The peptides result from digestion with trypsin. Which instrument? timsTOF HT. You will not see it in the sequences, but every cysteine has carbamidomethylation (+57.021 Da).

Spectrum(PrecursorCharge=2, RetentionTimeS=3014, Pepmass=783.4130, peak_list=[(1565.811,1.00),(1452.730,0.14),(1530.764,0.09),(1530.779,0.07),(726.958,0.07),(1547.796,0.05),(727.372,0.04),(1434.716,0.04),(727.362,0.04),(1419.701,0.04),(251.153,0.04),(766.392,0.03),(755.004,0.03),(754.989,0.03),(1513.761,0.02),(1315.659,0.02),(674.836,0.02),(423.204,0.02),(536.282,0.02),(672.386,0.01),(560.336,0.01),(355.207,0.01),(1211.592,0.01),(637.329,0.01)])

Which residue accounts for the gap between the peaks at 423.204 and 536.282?
A residue mass of 113.084, that of leucine or isoleucine (L/I), matches the observed gap of 113.078.

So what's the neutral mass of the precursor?
The neutral mass is 1564.811 Da, from (m/z − 1.00728) × 2.

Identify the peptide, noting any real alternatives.
LHGDLTEQGLFHAK
Posterior probability: 0.99

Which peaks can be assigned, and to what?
{"355.21": "y3", "672.39": "y6", "1315.66": "y12", "1452.73": "y13", "251.15": "b2", "423.20": "b4", "536.28": "b5", "637.33": "b6", "1211.59": "b11", "674.84": "b12++", "1419.70": "b13", "1434.72": "y13-H2O", "1565.81": "precursor"}

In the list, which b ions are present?
b2, b4, b5, b6, b11, b12 and b13.

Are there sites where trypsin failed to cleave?
No.

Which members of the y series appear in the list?
y3, y6, y12 and y13.

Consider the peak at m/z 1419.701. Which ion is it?
The ion b13 gives the peak at m/z 1419.701; it corresponds to the first 13 residues (LHGDLTEQGLFHA), charge 1+.